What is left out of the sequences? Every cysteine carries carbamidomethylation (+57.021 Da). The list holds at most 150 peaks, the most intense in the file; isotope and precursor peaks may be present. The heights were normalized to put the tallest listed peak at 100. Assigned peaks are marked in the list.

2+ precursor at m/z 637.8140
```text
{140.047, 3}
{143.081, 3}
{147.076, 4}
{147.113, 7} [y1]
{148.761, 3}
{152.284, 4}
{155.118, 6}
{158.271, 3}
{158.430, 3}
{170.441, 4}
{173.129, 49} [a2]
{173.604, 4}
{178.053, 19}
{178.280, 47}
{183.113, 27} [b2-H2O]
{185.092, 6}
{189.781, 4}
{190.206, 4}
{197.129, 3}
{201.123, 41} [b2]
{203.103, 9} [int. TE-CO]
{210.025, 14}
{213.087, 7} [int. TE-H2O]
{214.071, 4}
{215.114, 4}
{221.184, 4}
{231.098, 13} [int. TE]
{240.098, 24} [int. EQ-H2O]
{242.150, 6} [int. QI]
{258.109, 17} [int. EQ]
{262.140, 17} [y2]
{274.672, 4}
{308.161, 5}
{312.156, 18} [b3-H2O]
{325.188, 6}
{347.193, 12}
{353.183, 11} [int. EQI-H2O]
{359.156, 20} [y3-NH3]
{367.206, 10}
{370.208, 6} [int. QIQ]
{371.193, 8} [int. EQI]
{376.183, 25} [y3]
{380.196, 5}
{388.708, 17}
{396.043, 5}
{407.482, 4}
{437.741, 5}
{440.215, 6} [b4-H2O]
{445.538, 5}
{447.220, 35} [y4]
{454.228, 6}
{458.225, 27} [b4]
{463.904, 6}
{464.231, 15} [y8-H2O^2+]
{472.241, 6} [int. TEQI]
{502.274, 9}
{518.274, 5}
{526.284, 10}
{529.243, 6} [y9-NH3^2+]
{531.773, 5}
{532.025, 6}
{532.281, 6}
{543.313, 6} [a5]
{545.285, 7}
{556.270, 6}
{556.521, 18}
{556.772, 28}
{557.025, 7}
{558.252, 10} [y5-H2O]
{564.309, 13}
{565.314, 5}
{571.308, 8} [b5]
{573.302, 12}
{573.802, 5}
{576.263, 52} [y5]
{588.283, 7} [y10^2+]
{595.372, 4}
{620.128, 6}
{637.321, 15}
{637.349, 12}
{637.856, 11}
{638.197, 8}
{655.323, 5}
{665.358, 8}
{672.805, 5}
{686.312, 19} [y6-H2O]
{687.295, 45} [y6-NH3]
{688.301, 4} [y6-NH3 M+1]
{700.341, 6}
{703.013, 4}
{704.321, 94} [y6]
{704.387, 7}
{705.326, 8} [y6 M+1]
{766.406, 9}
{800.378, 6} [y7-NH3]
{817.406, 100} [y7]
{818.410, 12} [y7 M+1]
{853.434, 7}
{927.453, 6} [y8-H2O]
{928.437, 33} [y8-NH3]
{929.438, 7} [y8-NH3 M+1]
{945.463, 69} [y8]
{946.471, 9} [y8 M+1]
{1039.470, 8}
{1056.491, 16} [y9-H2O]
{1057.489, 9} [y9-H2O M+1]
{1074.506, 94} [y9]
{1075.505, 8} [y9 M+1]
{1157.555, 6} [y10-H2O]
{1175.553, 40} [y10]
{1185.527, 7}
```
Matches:
#1 VTEQIQEANDK [very high]
Formula: C52H87N15O22; Monoisotopic mass: 1273.6150 Da; Explained intensity: 68%; Bonds covered: 10 of 10; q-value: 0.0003; Organism: Homo sapiens; Order not shown by the fragments: none

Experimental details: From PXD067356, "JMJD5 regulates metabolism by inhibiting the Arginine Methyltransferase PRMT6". Species listed for the study: Homo sapiens and Mus musculus. Recorded for this sample: genotype: JMJD5 wild type. Proteins were digested with trypsin. Fragmentation was carried out by HCD, with Orbitrap Fusion Lumos as the instrument.